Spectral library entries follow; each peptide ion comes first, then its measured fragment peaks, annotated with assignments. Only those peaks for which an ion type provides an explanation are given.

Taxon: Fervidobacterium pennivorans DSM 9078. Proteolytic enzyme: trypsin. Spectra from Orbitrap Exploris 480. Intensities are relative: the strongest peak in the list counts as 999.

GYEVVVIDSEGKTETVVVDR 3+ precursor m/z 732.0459
136.076 979 Imm-Y
175.119 603 y1
193.097 999 a2
201.124 225 int(TV)
221.092 646 b2
229.117 154 int(EV)
328.184 154 int(EVV)
350.135 585 b3
389.215 160 y3
449.204 186 b4
488.284 239 y4
688.396 235 y6
726.038 186 precursor-H2O+++
774.394 422 y14++
823.932 594 y15++
873.465 420 y16++
918.486 558 y8
1103.615 205 y10
Reliability: 99%